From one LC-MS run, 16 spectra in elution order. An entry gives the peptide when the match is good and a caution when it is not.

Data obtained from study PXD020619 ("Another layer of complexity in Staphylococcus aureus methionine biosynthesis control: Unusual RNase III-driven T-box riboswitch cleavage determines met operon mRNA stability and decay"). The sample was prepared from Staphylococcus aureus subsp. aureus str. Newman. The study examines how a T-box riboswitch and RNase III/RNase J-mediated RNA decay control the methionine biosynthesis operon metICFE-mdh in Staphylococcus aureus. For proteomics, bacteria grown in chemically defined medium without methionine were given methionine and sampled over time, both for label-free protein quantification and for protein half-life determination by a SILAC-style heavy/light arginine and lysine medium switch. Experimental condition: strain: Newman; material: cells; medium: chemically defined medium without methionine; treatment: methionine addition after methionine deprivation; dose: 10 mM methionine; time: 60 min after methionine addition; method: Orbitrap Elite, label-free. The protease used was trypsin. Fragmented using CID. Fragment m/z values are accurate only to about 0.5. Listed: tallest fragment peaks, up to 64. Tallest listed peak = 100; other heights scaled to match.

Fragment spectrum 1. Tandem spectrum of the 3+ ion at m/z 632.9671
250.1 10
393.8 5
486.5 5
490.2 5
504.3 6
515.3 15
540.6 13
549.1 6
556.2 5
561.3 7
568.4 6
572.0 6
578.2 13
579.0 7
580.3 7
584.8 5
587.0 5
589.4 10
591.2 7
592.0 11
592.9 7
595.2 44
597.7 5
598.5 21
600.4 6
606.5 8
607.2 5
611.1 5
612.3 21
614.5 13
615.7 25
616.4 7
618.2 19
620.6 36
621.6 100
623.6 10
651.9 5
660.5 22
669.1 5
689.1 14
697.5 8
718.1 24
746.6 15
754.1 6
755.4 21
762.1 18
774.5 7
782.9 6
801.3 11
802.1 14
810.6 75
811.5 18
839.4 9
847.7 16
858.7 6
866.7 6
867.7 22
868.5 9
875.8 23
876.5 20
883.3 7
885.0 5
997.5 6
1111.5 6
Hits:
1. NYK[Carbamidomethyl]DHANELNHEVEK - 35%
2. NYKD[Carbamidomethyl]HANELNHEVEK - 20%
3. [Carbamidomethyl]-NYKDHANELNHEVEK - 15%
4. NYKDH[Carbamidomethyl]ANELNHEVEK - 5%
5. none of these - 25%
Same sequence; the site is what is uncertain.
Ions assigned under the best match: y4 = 504.3 | y6 +NH = 755.4 | y8 +EL = 997.5 | y9 +N = 1111.5 | y9^2+ = 556.2 | y10^2+ +A = 592.0 | y11^2+ +H = 660.5 | y12^2+ +D = 718.1 | y13^2+ +K[Carbamidomethyl] = 810.6 | y14^3+ +Y = 595.2 | b4 = 578.2 | b6^2+ +HA = 393.8 | b8^2+ +NE = 515.3 | b9^2+ +L = 572.0 | b12^2+ +NHE = 762.1 | b14^2+ +VE = 875.8 | b4-17 = 561.3 | a2 = 250.1

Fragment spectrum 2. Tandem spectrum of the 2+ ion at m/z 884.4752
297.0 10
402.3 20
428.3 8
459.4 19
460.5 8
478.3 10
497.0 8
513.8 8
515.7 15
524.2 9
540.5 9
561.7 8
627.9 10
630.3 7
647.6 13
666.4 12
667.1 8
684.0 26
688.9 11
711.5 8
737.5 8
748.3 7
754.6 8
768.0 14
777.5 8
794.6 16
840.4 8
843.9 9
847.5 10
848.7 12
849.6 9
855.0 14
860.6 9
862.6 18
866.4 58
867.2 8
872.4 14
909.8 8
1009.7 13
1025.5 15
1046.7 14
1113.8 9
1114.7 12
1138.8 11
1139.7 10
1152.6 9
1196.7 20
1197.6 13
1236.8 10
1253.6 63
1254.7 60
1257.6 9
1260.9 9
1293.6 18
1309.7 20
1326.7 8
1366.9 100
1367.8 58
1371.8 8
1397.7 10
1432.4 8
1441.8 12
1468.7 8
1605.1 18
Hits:
1. GRNPQTGK[Carbamidomethyl]EIDIPASK - 70%
2. none of these - 30%
Ions assigned: y4 = 402.3 | y6 +DI = 630.3 | y8 +EI = 872.4 | y10 +GK[Carbamidomethyl] = 1114.7 | b7 = 711.5 | b9 +K[Carbamidomethyl]E = 1025.5 | b10 +I = 1138.8 | b11 +D = 1253.6 | b12 +I = 1366.9 | b12^2+ = 684.0 | b14^2+ +PA = 768.0 | y12-17 = 1326.7 | b10 13C = 1139.7 | b11 13C = 1254.7 | b12 13C = 1367.8

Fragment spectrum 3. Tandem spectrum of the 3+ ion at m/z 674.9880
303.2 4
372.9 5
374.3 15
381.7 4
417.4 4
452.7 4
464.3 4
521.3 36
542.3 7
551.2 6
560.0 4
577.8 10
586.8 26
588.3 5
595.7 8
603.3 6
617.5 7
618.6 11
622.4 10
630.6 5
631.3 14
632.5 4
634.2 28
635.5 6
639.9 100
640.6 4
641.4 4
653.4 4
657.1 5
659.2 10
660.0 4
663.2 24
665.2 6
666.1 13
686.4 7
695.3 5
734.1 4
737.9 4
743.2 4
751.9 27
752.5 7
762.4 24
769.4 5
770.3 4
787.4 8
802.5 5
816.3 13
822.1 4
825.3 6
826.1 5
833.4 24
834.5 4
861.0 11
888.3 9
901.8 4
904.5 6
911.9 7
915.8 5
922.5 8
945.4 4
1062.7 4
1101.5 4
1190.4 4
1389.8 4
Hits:
1. LSN[Deamidated]GNTAGATGSSAAQIM[Oxidation]AQR - 85%
2. LSNGN[Deamidated]TAGATGSSAAQIM[Oxidation]AQR - 10%
Same sequence; the site is what is uncertain.
Mass error: -0.7 ppm
Ions assigned under the best match: y2 +QR = 303.2 | y3 +A = 374.3 | y4 +M[Oxidation] = 521.3 | y5 +I = 634.2 | y6 +Q = 762.4 | y7 +A = 833.4 | y7^2+ = 417.4 | y8 +A = 904.5 | y8^2+ = 452.7 | y12^2+ = 618.6 | y19^2+ = 911.9 | b6 = 588.3 | b7 +A = 659.2 | b9 +GA = 787.4 | b10 +T = 888.3 | b11 +G = 945.4 | b14 +SSA = 1190.4 | b14^2+ = 595.7 | b16 +AQ = 1389.8 | b16^2+ = 695.3 | b17^2+ +I = 751.9 | b19^2+ +M[Oxidation]A = 861.0 | b13-18 = 1101.5 | b14-18^2+ = 586.8 | b15-18^2+ = 622.4 | b15^2+ or a7 = 631.3 | b18-18^2+ or y7-17 = 816.3 | y7 13C = 834.5

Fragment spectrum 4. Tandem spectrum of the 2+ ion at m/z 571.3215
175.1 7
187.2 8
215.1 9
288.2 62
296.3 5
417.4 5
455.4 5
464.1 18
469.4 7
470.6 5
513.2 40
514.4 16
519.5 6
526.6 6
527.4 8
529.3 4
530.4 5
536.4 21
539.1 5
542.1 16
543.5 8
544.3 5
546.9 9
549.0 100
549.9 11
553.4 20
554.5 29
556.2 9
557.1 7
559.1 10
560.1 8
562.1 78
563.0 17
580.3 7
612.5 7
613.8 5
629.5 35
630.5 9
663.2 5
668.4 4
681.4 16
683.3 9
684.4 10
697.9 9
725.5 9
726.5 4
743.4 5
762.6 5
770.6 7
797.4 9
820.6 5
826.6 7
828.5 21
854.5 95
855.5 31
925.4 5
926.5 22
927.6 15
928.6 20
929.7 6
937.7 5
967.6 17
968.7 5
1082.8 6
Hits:
1. [Carbamidomethyl]-RPSDVLEIR - 80%
2. none of these - 20%
Ions assigned: y1 +R = 175.1 | y2 +I = 288.2 | y3 +E = 417.4 | y4 +L = 530.4 | y5 +V = 629.5 | y8 +PSD = 928.6 | b4 = 513.2 | b6 +VL = 725.5 | b7 +E = 854.5 | b8 +I = 967.6 | parent-18^2+ = 562.1 | b4 13C = 514.4 | y5 13C = 630.5 | b7 13C = 855.5 | y8 13C = 929.7 | b8 13C = 968.7

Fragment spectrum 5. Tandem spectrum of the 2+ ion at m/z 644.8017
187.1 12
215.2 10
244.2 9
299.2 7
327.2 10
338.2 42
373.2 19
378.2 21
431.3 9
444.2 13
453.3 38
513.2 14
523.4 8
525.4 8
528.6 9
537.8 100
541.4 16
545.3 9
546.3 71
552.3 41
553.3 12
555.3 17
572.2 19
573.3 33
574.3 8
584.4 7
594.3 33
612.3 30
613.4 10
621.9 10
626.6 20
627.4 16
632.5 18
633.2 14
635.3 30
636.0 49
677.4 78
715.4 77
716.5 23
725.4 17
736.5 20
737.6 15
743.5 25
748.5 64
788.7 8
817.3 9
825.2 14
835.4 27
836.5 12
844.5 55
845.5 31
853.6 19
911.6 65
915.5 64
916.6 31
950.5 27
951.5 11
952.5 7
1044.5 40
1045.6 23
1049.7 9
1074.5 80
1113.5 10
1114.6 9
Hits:
1. TIYYAMN[Deamidated]GQAR - 95%
Mass error: -2.3 ppm
Ions assigned: y4 = 431.3 | y5 +N[Deamidated] = 546.3 | y6 +M = 677.4 | y7 +A = 748.5 | y8 +Y = 911.6 | y9 +Y = 1074.5 | y9^2+ = 537.8 | y10^2+ +I = 594.3 | b2 +TI = 215.2 | b3 +Y = 378.2 | b4 +Y = 541.4 | b5 +A = 612.3 | b6 +M = 743.5 | b8 +N[Deamidated]G = 915.5 | b4-18 = 523.4 | b6-18 = 725.4 | a5 = 584.4 | parent-18^2+ = 636.0 | b5 13C = 613.4 | b8 13C = 916.6

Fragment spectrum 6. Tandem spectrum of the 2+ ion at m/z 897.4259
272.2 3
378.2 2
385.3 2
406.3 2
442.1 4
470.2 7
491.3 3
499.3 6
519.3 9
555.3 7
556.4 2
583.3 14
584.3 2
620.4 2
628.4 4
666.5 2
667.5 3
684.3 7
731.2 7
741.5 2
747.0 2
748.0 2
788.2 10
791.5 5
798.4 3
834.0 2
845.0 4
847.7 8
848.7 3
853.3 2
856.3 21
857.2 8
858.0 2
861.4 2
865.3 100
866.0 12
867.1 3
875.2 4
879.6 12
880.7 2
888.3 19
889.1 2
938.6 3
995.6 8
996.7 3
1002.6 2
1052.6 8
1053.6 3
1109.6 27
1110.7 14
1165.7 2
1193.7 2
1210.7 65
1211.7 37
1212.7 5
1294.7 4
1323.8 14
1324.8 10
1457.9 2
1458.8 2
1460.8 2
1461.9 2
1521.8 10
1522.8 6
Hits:
1. AM[Oxidation]NHITGGGFYENIPR picked at isotope +1 - 99%
Ions assigned: y2 +PR = 272.2 | y3 +I = 385.3 | y4 +N = 499.3 | y5 +E = 628.4 | y6 +Y = 791.5 | y7 +F = 938.6 | y8 +G = 995.6 | y9 +G = 1052.6 | y10 +G = 1109.6 | y11 +T = 1210.7 | y12 +I = 1323.8 | y13 +H = 1460.8 | y14^2+ +N = 788.2 | b4 = 470.2 | b5 +I = 583.3 | b6 +T = 684.3 | b7 +G = 741.5 | b8 +G = 798.4 | b10 +GF = 1002.6 | b11 +Y = 1165.7 | b12 +E = 1294.7 | b14 +NI = 1521.8 | b6-17 = 667.5 | parent-18^2+ = 888.3 | b5 13C = 584.3 | y8 13C = 996.7 | y9 13C = 1053.6 | y10 13C = 1110.7 | y11 13C = 1211.7 | y12 13C = 1324.8 | y13 13C = 1461.9 | b14 13C = 1522.8

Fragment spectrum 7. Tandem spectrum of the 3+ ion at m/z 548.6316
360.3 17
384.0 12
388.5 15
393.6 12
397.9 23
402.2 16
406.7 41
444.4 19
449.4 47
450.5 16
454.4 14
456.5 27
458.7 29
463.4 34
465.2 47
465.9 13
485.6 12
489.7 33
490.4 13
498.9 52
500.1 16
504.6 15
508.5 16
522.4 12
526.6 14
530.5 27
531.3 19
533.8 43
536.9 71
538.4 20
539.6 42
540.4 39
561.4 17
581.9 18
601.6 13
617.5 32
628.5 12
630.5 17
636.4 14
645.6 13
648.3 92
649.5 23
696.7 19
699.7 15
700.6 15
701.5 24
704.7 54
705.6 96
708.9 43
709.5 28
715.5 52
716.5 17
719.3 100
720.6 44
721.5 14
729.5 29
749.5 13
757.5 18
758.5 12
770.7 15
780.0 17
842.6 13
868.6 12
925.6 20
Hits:
1. KLLTGDSPLASN[Deamidated]ELGK - 95%
Mass error: -2.9 ppm
Ions assigned: y5 = 561.4 | y6 +S = 648.3 | y7 +A = 719.3 | y9^2+ +PL = 465.2 | y13^2+ = 645.6 | b6 = 628.5 | b7 +S = 715.5 | b8^2+ +P = 406.7 | b9 +L = 925.6 | b9^2+ = 463.4 | b10^2+ +A = 498.9 | b4 or y9-18^2+ = 456.5 | b15^2+ or y15-18^2+ = 749.5 | y6 13C = 649.5 | b7 13C = 716.5

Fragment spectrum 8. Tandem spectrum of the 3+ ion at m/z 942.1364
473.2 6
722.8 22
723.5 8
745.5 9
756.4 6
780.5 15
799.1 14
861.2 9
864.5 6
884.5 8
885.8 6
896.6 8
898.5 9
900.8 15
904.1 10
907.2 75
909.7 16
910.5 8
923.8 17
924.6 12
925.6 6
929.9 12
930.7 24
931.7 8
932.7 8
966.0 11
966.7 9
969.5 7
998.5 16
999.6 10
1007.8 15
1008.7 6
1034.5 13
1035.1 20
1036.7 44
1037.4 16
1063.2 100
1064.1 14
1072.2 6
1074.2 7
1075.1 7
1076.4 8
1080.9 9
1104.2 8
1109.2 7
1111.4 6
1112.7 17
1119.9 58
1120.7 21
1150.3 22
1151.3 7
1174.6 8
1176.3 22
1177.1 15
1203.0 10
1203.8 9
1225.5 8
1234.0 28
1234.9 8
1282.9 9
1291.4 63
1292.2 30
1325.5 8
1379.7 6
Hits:
1. NKDDIIGHIEEDRNSNVESIQIER picked at isotope +1 - 99%
Ions assigned: y6 = 745.5 | y10 = 1174.6 | y13^2+ +DRN = 780.5 | y15^2+ +EE = 909.7 | y16^2+ +I = 966.0 | y17^2+ +H = 1034.5 | y18^2+ +G = 1063.2 | y19^2+ +I = 1119.9 | y20^2+ +I = 1176.3 | y21^2+ +D = 1234.0 | y22^2+ +D = 1291.4 | y23^3+ +K = 904.1 | b4 = 473.2 | b7 +IIG = 756.4 | b12 = 1379.7 | y12^2+ or b19^3+ = 722.8

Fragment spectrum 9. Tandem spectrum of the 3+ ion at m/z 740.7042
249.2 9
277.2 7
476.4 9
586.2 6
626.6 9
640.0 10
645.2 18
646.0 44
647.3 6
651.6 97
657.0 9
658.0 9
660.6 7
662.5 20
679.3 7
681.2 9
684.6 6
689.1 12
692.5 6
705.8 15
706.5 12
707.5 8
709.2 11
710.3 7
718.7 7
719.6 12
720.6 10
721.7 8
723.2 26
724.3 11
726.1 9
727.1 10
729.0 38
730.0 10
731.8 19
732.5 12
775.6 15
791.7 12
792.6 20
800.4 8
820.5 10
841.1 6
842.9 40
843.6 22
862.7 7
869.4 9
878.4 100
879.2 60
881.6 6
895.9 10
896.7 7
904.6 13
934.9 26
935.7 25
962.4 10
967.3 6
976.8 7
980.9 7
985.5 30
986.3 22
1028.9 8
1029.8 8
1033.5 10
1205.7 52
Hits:
1. YSTIATN[Deamidated]C[Carbamidomethyl]YDTAEVIKELK - 55%
2. YSTIATNC[Carbamidomethyl]YDTAEVIKELK picked at isotope +1 - 15%
3. none of these - 30%
A deamidated peptide is hard to tell from a heavier isotope of the unmodified one.
Ions assigned under the best match: y13^2+ = 792.6 | y14^2+ +T = 842.9 | y15^2+ +A = 878.4 | y15^3+ = 586.2 | y16^2+ +I = 934.9 | y17^2+ +T = 985.5 | b17^2+ = 980.9 | y11-18^2+ or b11^2+ = 646.0

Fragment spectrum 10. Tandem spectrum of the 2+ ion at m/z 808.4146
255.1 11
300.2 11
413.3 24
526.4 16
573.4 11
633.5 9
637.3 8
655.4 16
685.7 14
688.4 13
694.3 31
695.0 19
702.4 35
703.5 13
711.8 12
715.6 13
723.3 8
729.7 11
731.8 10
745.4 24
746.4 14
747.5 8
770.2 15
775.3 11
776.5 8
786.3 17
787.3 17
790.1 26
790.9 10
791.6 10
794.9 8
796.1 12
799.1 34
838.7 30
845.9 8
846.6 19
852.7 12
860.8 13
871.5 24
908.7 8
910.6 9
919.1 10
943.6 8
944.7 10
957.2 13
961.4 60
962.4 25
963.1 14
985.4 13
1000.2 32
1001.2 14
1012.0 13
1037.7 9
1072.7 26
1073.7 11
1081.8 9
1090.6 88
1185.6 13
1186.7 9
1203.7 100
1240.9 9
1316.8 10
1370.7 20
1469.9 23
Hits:
1. N[Deamidated]ALIIEDTGDNNVVK - 98%
Mass error: +2.8 ppm
Ions assigned: y5 = 573.4 | y6 +D = 688.4 | y7 +G = 745.4 | y8 +T = 846.6 | y9 +D = 961.4 | y10 +E = 1090.6 | y11 +I = 1203.7 | y12 +I = 1316.8 | y13^2+ +L = 715.6 | b3 +N[Deamidated]AL = 300.2 | b4 +I = 413.3 | b5 +I = 526.4 | b6 +E = 655.4 | b8 +DT = 871.5 | b13 = 1370.7 | b14 +V = 1469.9 | y11-18 = 1185.6 | b9-18 = 910.6 | parent-18^2+ = 799.1 | y7 13C = 746.4 | y9 13C = 962.4

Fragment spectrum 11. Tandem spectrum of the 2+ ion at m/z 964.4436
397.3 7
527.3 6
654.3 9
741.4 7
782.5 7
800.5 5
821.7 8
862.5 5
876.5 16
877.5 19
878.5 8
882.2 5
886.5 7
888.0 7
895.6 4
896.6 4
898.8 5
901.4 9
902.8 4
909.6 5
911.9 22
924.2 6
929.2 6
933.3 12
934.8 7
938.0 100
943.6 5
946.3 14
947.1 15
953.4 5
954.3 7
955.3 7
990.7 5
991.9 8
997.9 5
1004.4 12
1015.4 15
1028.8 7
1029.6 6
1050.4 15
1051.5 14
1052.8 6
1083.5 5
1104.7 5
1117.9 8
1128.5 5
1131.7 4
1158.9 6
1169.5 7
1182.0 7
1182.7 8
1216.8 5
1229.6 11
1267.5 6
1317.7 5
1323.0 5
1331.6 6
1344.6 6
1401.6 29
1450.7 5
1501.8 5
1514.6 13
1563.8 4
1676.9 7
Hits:
1. N[Deamidated]GLQLGDTLNC[Carbamidomethyl]SGAESYK - 95%
Mass error: +5.0 ppm
Ions assigned: y6 = 654.3 | y7 +S = 741.4 | y8 +C[Carbamidomethyl] = 901.4 | y9 +N = 1015.4 | y10 +L = 1128.5 | y11 +T = 1229.6 | y12 +D = 1344.6 | y13 +G = 1401.6 | y14 +L = 1514.6 | b5 = 527.3 | b13 = 1331.6 | b8-18 = 782.5 | b9-18 = 895.6 | b11-18 = 1169.5

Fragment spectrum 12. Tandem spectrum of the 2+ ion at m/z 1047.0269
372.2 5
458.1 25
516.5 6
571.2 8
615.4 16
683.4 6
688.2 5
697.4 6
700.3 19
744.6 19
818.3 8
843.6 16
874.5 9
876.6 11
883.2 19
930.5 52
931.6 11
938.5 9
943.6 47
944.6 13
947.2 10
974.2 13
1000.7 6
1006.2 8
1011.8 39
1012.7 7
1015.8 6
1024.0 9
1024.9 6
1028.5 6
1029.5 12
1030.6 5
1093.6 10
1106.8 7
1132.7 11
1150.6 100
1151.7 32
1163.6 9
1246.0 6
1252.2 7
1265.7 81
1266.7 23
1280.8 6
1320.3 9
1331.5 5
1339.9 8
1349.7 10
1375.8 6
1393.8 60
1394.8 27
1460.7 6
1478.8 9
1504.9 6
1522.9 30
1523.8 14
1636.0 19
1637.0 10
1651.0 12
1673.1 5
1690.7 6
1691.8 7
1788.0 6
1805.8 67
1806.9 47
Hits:
1. [Carbamidomethyl]-AAEELEKDGYSVEVIDLR - 45%
2. AAE[Carbamidomethyl]ELEKDGYSVEVIDLR - 10%
3. none of these - 45%
Same sequence; the site is what is uncertain.
Ions assigned under the best match: y4 = 516.5 | y5 +V = 615.4 | y6 +E = 744.6 | y7 +V = 843.6 | y8 +S = 930.5 | y9 +Y = 1093.6 | y10 +G = 1150.6 | y11 +D = 1265.7 | y12 +K = 1393.8 | y12^2+ = 697.4 | y13 +E = 1522.9 | y14 +L = 1636.0 | y15^2+ +E = 883.2 | b4 = 458.1 | b5 +L = 571.2 | b6 +E = 700.3 | b8 +KD = 943.6 | b9 +G = 1000.7 | b10 +Y = 1163.6 | b12 +SV = 1349.7 | b13 +E = 1478.8 | b15 +VI = 1690.7 | b16 +D = 1805.8 | y10-18 = 1132.7 | y12-18 = 1375.8 | y13-18 = 1504.9 | y16-18^2+ = 938.5 | y17-18^2+ = 974.2 | b6-17 = 683.4 | b12-18 = 1331.5 | b13-18 = 1460.7 | b16-18 = 1788.0 | y8 13C = 931.6 | b8 13C = 944.6 | y10 13C = 1151.7 | y11 13C = 1266.7 | y12 13C = 1394.8 | y13 13C = 1523.8 | y14 13C = 1637.0 | b15 13C = 1691.8 | b16 13C = 1806.9

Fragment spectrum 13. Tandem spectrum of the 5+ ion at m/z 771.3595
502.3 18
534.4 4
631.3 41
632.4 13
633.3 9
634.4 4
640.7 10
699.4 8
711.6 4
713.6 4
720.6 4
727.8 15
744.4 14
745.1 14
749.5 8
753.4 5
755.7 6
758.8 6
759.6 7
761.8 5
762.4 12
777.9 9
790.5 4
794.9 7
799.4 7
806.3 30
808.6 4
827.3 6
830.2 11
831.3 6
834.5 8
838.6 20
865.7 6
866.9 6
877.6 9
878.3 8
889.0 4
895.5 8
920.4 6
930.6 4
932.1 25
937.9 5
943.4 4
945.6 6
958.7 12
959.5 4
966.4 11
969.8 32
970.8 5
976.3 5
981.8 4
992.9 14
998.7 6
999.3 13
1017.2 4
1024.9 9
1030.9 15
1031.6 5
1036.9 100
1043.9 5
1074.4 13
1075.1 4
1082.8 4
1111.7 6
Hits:
1. RFDDVEFDEEQDAVHEDRHIFYLSNIENNVR picked at isotope +2 - 60%
2. RFDDVEFDEEQ[Deamidated]DAVHEDRHIFYLSNIENNVR picked at isotope +1 - 20%
3. RFDDVEFDEEQDAVHEDRHIFYLSN[Deamidated]IENNVR picked at isotope +1 - 5%
A deamidated peptide is hard to tell from a heavier isotope of the unmodified one.
Ions assigned under the best match: y4 = 502.3 | y5 +E = 631.3 | y6 +I = 744.4 | b4 = 534.4 | b6 +VE = 762.4 | b18^3+ = 745.1 | b21^3+ +HIF = 877.6 | b22^3+ +Y = 932.1 | b23^3+ +L = 969.8 | b25^3+ +SN = 1036.9 | b26^3+ +I = 1074.4 | y5 13C = 632.4

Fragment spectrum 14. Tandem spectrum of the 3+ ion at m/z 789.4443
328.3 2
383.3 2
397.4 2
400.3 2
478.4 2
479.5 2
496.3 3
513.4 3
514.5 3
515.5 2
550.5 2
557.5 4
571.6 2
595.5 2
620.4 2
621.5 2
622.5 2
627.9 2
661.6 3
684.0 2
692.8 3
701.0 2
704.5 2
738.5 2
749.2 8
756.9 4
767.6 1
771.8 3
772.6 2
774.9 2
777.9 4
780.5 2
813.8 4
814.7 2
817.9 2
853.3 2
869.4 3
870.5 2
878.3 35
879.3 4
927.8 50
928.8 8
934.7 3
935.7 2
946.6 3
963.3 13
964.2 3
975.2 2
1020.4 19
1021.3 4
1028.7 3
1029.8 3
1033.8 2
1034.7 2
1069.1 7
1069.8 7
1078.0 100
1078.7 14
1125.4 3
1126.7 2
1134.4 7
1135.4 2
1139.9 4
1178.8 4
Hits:
1. VLDNAVEELELITGQK[Carbamidomethyl]PLVTK - 60%
2. none of these - 40%
Ions assigned: y5 = 557.5 | y9 = 1028.7 | y10^2+ +I = 571.6 | y11^2+ +L = 627.9 | y12^2+ +E = 692.8 | y14^2+ +EL = 813.8 | y15^2+ +E = 878.3 | y17^2+ +AV = 963.3 | y18^2+ +N = 1020.4 | y19^2+ +D = 1078.0 | y20^2+ +L = 1134.4 | b3 +VLD = 328.3 | b5 +NA = 513.4 | b5-17 = 496.3 | y16^2+ or y8 = 927.8 | y9 13C = 1029.8

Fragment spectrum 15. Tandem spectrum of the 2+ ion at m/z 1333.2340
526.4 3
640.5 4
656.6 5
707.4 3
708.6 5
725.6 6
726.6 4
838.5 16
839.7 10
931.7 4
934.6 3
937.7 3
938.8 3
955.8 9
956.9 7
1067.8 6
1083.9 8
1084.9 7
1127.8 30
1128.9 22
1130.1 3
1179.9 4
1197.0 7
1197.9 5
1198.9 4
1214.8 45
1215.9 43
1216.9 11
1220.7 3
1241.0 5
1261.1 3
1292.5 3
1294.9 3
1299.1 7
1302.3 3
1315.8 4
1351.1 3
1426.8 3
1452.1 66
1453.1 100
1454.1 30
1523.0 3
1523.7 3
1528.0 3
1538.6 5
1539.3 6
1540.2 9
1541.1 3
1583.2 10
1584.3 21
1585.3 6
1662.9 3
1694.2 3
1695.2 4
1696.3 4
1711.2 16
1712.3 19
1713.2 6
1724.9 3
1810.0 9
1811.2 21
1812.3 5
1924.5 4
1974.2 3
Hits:
1. [Carbamidomethyl]-GIDSLLSIVQMPGGIPVATTAIGAAGAK - 20%
2. [Carbamidomethyl]-GLDSLLSIVQMPGGIPVATTAIGAAGAK - 20%
3. none of these - 60%
The I/L forms fit the peaks equally well.
Ions assigned under the best match: y11 = 931.7 | y13 +PV = 1127.8 | y14 +I = 1241.0 | y17 +PGG = 1452.1 | y18 +M = 1583.2 | y19 +Q = 1711.2 | b6 = 656.6 | b9 +SIV = 955.8 | b10 +Q = 1083.9 | b11 +M = 1214.8 | y19-17 = 1694.2 | b5-17 = 526.4 | b7-18 = 725.6 | b9-18 = 937.7 | b9-17 = 938.8 | b12-17 = 1294.9 | b10 13C = 1084.9 | y13 13C = 1128.9 | b11 13C = 1215.9 | y19 13C = 1712.3

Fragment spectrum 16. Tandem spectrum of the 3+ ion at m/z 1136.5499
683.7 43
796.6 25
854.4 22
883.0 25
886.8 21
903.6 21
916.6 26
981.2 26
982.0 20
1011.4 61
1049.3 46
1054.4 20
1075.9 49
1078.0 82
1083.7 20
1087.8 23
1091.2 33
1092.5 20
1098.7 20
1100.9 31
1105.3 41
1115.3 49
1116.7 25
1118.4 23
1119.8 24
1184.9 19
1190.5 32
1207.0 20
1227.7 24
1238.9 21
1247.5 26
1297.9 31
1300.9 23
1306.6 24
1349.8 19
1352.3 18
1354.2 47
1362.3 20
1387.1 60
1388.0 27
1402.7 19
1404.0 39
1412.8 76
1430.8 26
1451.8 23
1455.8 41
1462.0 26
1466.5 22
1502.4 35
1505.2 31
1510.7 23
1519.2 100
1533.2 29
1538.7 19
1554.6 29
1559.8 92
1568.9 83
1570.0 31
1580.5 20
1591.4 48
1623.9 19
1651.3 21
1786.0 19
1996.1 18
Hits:
1. GQYGDVHIEFTPN[Deamidated]ETGAGFEFENAIVGGVVPR - 50%
2. GQ[Deamidated]YGDVHIEFTPNETGAGFEFENAIVGGVVPR - 10%
3. none of these - 40%
Same sequence; the site is what is uncertain.
Ions assigned under the best match: y7 = 683.7 | y8 +I = 796.6 | b11 = 1247.5 | b19^2+ = 1011.4 | b20^2+ +E = 1075.9 | b24^2+ = 1306.6 | b26^2+ +IV = 1412.8 | b29^2+ +GGV = 1519.2 | b30^2+ +V = 1568.9 | b25-18^2+ = 1354.2 | b30-18^2+ = 1559.8 | a10 = 1118.4 | b29-17^2+ or b29-18^2+ = 1510.7